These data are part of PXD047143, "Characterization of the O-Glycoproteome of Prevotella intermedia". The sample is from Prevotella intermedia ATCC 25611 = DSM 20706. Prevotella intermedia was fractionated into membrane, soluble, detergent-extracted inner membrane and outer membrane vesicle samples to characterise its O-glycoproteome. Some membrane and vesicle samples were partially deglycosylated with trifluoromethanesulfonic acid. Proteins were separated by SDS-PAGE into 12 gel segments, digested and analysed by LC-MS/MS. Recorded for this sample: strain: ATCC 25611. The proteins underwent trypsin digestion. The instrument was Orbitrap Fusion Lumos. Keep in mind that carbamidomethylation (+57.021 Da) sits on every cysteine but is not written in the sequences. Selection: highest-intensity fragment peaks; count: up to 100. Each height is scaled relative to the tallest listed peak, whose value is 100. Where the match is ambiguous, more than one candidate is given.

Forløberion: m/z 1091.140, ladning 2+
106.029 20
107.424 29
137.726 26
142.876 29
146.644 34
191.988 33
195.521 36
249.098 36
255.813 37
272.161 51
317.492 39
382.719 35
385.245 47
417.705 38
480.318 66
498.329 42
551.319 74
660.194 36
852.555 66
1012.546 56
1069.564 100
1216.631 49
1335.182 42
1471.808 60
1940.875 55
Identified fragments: b3 272.16 | b4 385.25 | b5-H2O 480.32 | b5 498.33 | y4 551.32 | b9 852.56 | y9 1012.55 | y10 1069.56
Peptide: SLAILLVAAFLGGGYLAYQIK
Chance of being right: 90%
Calculated mass: 2180.2609 Da
Precursor neutral mass: 2180.265 Da
Residues whose order the peaks leave open: S1-A3, L6-A9, F10-L11, G13-A17, Y18-K21